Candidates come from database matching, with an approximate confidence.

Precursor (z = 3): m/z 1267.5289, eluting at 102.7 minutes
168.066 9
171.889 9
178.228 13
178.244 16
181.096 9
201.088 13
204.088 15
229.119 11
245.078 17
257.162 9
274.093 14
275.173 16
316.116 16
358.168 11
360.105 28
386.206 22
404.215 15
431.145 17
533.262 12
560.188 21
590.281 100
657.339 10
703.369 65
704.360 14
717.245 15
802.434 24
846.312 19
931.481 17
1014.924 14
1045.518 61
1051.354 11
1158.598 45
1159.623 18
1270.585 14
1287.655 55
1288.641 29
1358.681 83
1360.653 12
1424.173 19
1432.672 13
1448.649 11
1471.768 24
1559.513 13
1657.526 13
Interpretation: DLDEDEEGT(ph)DEDDVEADEDLLAELNEVLGEEQK (0.99)
Molecular formula: C151H235N36O76P; Precursor mass error: +7.4 ppm; Share of listed intensity explained: 70%; From protein: Coiled-coil and C2 domain-containing protein 1A (Cc2d1a, Q8K1A6); Precursor neutral mass: 3799.565 Da; Stretches of unproven order: D1-L2, D3-E6, G8-V14, E15-L20, Q32-K33
Marked peaks:
| m/z | ion |
|---|---|
| 201.088 | int EA |
| 229.119 | b2 |
| 245.078 | int DE |
| 257.162 | y2-H2O |
| 275.173 | y2 |
| 316.116 | int EEG |
| 360.105 | int DED |
| 386.206 | y3-H2O |
| 404.215 | y3 |
| 431.145 | int DEEG |
| 533.262 | y4 |
| 590.281 | y5 |
| 703.369 | y6 |
| 717.245 | b6 |
| 802.434 | y7 |
| 846.312 | b7 |
| 931.481 | y8 |
| 1045.518 | y9 |
| 1158.598 | y10 |
| 1287.655 | y11 |
| 1358.681 | y12 |
| 1471.768 | y13 |
| 1657.526 | b14 |

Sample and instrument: The material is from Mus musculus. Conditions of this sample: strain: C57; material: sensorimotor cortex homogenate; treatment: alpha-synuclein preformed fibrils; time: 3 months post-injection; extract: phosphopeptide enrichment (PolyMAC). The protease used was trypsin. Note that the data were acquired on Orbitrap Fusion Lumos with HCD fragmentation.